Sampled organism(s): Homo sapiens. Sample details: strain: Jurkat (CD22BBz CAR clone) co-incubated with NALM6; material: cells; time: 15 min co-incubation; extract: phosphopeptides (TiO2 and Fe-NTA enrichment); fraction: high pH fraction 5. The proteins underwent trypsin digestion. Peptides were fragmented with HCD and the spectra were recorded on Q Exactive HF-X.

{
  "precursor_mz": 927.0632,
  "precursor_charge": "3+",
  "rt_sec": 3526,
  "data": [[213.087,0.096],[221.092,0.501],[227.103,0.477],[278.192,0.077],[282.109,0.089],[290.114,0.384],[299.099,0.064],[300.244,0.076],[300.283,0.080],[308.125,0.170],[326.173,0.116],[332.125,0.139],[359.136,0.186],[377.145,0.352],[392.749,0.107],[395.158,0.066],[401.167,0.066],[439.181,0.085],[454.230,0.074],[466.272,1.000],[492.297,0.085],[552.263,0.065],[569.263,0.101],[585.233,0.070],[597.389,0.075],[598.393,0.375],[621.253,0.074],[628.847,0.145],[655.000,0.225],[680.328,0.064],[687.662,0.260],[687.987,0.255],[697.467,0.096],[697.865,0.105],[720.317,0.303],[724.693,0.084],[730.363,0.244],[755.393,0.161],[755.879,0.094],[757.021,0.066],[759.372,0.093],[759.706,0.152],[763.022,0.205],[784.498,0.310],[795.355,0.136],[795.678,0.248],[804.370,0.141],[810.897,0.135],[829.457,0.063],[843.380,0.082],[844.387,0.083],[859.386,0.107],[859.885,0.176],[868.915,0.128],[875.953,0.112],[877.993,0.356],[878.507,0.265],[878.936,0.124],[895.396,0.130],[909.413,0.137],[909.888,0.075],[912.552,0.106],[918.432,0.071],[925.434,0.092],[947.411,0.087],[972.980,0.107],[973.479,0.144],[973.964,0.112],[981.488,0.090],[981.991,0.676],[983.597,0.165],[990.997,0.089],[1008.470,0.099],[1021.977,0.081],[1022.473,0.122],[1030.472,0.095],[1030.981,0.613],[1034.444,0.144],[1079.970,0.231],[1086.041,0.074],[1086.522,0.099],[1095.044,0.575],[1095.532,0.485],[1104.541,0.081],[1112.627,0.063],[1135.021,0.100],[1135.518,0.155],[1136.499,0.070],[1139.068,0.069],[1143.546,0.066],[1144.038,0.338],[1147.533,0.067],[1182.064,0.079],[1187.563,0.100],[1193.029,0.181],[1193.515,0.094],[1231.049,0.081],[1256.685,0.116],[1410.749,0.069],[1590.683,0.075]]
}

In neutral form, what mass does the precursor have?
The neutral mass is 2778.168 Da, from (m/z − 1.00728) × 3.

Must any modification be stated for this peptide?
Yes. To be listed: phosphorylation on S12, phosphorylation on S13, a SILAC label on K21 and a heavy SILAC label on R25.

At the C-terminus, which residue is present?
Arginine, symbol R.

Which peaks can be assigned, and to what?
466.272 → y4
598.393 → y5
697.467 → y6
784.498 → y7
392.749 → y7²⁺
912.552 → y8
983.597 → y9
492.297 → y9²⁺
1112.627 → y10
1256.685 → y12
628.847 → y12²⁺
1590.683 → y14
1079.970 → y19²⁺
1193.029 → y21²⁺
221.092 → b2
308.125 → b3
395.158 → b4
621.253 → b6
804.370 → y15-H3PO4²⁺
1030.981 → y19-H3PO4²⁺
1144.038 → y21-H3PO4²⁺
1231.049 → y23-H3PO4²⁺
290.114 → b3-H2O
377.145 → b4-H2O
326.173 → internal PDI
401.167 → internal SSPE
439.181 → internal PEPD
454.230 → internal PDIQ
552.263 → internal PEPDI
680.328 → internal PEPDIQ

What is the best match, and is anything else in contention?
GYSSPEPDIQDS[+79.9663]S[+79.9663]GSEAQSVK[+4.0251]PSTR[+6.0201] (fairly confident)

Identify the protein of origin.
Oxysterol-binding protein-related protein 8 (OSBPL8, Q9BZF1), residues 796 to 820.

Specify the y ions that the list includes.
y4, y5, y6, y7, y8, y9, y10, y12, y14, y19 and y21.

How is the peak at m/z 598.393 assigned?
At m/z 598.393: y5, corresponding to the last 5 residues (KPSTR), charge 1+.